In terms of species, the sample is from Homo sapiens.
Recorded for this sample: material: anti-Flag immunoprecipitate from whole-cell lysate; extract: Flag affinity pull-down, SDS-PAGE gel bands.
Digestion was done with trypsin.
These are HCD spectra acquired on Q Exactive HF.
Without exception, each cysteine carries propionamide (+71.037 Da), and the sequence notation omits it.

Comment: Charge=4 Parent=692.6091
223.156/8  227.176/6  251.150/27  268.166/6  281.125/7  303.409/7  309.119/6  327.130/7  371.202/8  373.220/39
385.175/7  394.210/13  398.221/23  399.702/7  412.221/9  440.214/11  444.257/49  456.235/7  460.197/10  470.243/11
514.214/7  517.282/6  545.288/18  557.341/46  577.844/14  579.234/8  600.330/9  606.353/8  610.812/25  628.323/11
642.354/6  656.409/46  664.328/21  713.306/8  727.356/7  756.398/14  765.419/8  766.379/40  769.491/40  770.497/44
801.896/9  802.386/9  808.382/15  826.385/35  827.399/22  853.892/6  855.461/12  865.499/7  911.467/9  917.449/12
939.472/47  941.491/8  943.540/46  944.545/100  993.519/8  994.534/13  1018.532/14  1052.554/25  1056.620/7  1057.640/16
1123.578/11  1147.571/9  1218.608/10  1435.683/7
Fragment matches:
m/z 371.20: y3
m/z 470.24: b9++
m/z 514.21: int. PSEAE
m/z 642.35: y6
m/z 713.31: b7
m/z 756.40: y7
m/z 766.38: y14++
m/z 801.90: y15++
m/z 808.38: b8-H2O
m/z 826.39: b8
m/z 855.46: y8
m/z 939.47: b9
m/z 1018.53: y9
m/z 1052.55: b10
m/z 1147.57: y10
m/z 1218.61: y11
Ranked matches:
1. IGCHGSSLLILAPSEAEYVNSLASHK (99%)
Theoretical neutral mass: 2766.4011 Da | Matched intensity: 24% | Protein match: ATP-dependent DNA helicase DDX31 (DDX31, Q9H8H2) | Residues: 622-647 | Observed mass: 2766.407 Da